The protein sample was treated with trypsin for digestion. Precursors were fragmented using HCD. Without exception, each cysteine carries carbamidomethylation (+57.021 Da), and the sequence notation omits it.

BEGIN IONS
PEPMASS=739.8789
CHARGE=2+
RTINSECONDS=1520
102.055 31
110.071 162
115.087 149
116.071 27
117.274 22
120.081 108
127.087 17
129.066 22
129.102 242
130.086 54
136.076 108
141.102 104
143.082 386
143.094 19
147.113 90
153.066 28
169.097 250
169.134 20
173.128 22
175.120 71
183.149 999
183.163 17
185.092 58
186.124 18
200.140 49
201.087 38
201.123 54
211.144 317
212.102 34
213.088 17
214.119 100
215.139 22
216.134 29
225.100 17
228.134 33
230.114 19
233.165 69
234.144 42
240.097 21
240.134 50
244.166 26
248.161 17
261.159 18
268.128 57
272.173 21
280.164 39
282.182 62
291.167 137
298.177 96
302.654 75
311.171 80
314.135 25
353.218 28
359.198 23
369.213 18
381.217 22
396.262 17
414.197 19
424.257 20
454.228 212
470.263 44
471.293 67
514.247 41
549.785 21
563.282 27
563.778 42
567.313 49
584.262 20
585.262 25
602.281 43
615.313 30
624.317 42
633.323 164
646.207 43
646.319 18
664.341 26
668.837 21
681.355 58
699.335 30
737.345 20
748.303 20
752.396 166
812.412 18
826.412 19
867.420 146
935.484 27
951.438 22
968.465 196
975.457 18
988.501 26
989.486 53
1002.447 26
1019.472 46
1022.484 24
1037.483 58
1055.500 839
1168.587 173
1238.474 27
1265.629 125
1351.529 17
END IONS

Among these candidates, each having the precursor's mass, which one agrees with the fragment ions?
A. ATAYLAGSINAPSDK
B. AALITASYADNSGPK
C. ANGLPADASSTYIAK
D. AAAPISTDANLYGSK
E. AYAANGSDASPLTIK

(D)

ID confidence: confident, 99%
Fragment ions: a2+ at 115.087 | y1-H2O+ at 129.102 | y1-NH3+ at 130.086 | immonium Y at 136.076 | internal AP-CO at 141.102 | b2+ at 143.082 | y1+ at 147.113 | internal AP at 169.097 | internal IS-CO at 173.128 | internal PI-CO at 183.149 | a3+ at 186.124 | internal NL-CO at 200.140 | internal IS at 201.123 | internal PI at 211.144 | b3+ at 214.119 | y2-H2O+ at 216.134 | internal NL at 228.134 | y2+ at 234.144 | internal AAP at 240.134 | internal PIS-H2O at 280.164 | internal API at 282.182 | y3+ at 291.167 | internal PIS at 298.177 | b4+ at 311.171 | internal AAPI at 353.218 | internal APIS at 369.213 | a5+ at 396.262 | internal DANL at 414.197 | b5+ at 424.257 | y4+ at 454.228 | internal PISTD at 514.247 | y5+ at 567.313 | y12-H2O++ at 624.317 | y12++ at 633.323 | y13++ at 668.837 | y6+ at 681.355 | y7+ at 752.396 | y8+ at 867.420 | y9-NH3+ at 951.438 | y9+ at 968.465 | y10-H2O+ at 1037.483 | y10+ at 1055.500 | y11+ at 1168.587 | y12+ at 1265.629